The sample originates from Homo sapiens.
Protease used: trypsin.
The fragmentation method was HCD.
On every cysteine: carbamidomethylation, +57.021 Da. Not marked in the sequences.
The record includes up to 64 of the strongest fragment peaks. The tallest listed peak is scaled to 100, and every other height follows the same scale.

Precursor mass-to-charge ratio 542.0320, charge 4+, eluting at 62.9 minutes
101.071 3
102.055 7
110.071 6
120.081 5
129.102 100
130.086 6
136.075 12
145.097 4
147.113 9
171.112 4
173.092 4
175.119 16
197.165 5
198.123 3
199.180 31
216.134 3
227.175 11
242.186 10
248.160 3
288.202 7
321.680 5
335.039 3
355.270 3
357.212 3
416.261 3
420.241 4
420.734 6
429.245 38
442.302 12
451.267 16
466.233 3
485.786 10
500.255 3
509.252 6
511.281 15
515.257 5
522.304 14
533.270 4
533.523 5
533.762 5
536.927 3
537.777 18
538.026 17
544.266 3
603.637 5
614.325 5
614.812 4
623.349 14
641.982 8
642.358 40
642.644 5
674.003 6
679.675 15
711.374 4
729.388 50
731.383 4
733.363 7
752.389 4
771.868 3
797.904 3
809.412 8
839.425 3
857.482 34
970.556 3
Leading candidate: KLDNTKFRSHEGETAYIR
P(correct): 99%
Modifications: none | Molecular formula: C94H149N29O30 | Theoretical neutral mass: 2164.1025 Da | Mass error: -1.7 ppm | Backbone bonds with an ion: 12 of 17 | Organism: Homo sapiens | Observed mass: 2164.099 Da
Annotation:
* 102.055 = imm E
* 110.071 = imm H
* 120.081 = imm F
* 136.075 = imm Y
* 175.119 = y1
* 242.186 = b2
* 288.202 = y2
* 357.212 = b3
* 451.267 = y3
* 522.304 = y4
* 537.777 = p-NH3⁴⁺
* 538.026 = p-NH3⁴⁺ iso1
* 603.637 = y15³⁺
* 614.325 = b10²⁺
* 623.349 = y5
* 641.982 = y16³⁺
* 679.675 = y17³⁺
* 733.363 = y12²⁺
* 752.389 = y6
* 809.412 = y7
* 839.425 = y14-NH3²⁺